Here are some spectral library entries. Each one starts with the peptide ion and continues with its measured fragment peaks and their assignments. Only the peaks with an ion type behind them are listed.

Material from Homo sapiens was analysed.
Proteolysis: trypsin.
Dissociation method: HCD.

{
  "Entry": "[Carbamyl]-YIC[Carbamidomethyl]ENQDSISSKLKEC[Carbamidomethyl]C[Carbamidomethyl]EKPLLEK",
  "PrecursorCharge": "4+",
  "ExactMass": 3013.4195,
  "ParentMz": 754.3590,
  "peakList": {"129.102": [459, "y1-H2O"], "130.086": [109, "y1-NH3"], "133.043": [309, "C(cam) immonium"], "136.076": [866, "Y immonium"], "147.113": [245, "y1"], "179.081": [999, "a1"], "207.076": [681, "b1"], "258.144": [139, "y2-H2O"], "276.155": [138, "y2"], "303.167": [67, "int(SSK)"], "320.160": [119, "b2"], "324.229": [47, "int(PLL)"], "358.137": [58, "int(NQD)"], "389.238": [128, "y3"], "403.166": [48, "int(IC[Carbamidomethyl]E)"], "416.254": [68, "int(ISSK)"], "453.273": [92, "int(PLLE)"], "532.187": [55, "int(C[Carbamidomethyl]ENQ)"], "581.370": [52, "y5-H2O"], "588.797": [52, "y9^2"], "599.375": [433, "y5"], "653.320": [55, "y10^2"], "717.368": [58, "y11^2"], "727.481": [85, "y6"], "773.914": [89, "y12^2"], "802.753": [126, "y20^3"], "837.966": [70, "y13^2"], "881.482": [76, "y14^2"], "899.096": [158, "y22^3"], "916.494": [65, "y15-NH3^2"], "925.000": [360, "y15^2"], "981.544": [97, "y16^2"], "1016.567": [73, "y8"], "1025.064": [159, "y17^2"], "1025.565": [224, "y17^2 13C"], "1074.059": [63, "y18-NH3^2"], "1082.580": [212, "y18^2"], "1138.098": [76, "y19-NH3^2"], "1146.612": [98, "y19^2"], "1176.605": [86, "y9"], "1203.639": [136, "y20^2"], "1268.155": [53, "y21^2"]}
}
Reliability: confident

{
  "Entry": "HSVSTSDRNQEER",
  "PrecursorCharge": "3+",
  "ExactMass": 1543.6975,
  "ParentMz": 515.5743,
  "peakList": {"101.071": [57, "Q immonium"], "110.072": [985, "H immonium"], "112.088": [28, "R-NH3 immonium"], "158.093": [12, "y1-NH3"], "159.113": [85, "int(SV-CO)"], "175.119": [194, "y1"], "187.107": [31, "int(SV)"], "197.103": [42, "a2"], "207.088": [14, "b2-H2O"], "225.098": [229, "b2"], "304.161": [222, "y2"], "306.158": [15, "b3-H2O"], "393.187": [31, "b4-H2O"], "416.207": [209, "y6^2"], "509.569": [547, "p-H2O^3"], "567.760": [38, "y9^2"], "602.766": [14, "y10-NH3^2"], "611.277": [169, "y10^2"], "612.272": [75, "b11-H2O^2"], "621.274": [32, "b11^2"], "651.803": [32, "y11-H2O^2"], "660.810": [477, "y11^2"], "675.306": [18, "y5"], "676.791": [13, "b12-H2O^2"], "695.324": [84, "y12-H2O^2"], "704.326": [999, "y12^2"], "1016.436": [43, "y8-NH3"], "1017.448": [50, "y8-NH3 13C"]}
}
Reliability: confident